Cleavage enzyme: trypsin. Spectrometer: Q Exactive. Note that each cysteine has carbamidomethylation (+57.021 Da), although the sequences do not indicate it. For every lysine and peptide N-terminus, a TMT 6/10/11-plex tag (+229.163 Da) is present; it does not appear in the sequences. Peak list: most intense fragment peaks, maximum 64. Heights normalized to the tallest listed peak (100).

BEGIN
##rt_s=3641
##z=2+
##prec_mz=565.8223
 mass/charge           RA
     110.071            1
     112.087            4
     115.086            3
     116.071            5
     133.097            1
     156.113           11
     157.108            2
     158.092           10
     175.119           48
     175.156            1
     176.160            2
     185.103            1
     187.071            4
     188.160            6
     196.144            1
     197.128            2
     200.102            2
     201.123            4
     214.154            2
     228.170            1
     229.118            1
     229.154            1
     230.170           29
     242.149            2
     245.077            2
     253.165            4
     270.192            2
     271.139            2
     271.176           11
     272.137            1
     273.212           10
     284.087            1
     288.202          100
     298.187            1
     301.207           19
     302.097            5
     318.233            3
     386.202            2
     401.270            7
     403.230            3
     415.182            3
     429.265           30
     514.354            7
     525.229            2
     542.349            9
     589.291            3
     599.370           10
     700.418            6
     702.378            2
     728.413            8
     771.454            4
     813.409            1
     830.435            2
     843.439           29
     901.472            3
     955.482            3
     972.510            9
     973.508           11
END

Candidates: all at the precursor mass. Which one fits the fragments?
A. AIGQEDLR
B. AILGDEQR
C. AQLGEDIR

C: AQLGEDIR. In terms of matched b and y ions, the counts are 8 for A, 3 for B and 12 for C.

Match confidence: 0.99
Peaks accounted for: 112.087 is R-NH3 immonium, 157.108 is y1-H2O, 158.092 is y1-NH3, 175.119 is y1, 187.071 is int(GE), 201.123 is int(DI-CO), 214.154 is int(QL-CO), 229.118 is int(DI), 230.170 is cleaved tag, 242.149 is int(QL), 245.077 is int(ED), 270.192 is y2-H2O, 271.176 is y2-NH3, 273.212 is a1, 284.087 is int(GED-H2O), 288.202 is y2, 301.207 is b1, 302.097 is int(GED), 386.202 is y3-NH3, 401.270 is a2, 403.230 is y3, 415.182 is int(LGED), 429.265 is b2, 514.354 is a3, 542.349 is b3, 589.291 is y5, 599.370 is b4, 700.418 is a5, 702.378 is y6, 728.413 is b5, 813.409 is y7-NH3, 830.435 is y7, 843.439 is b6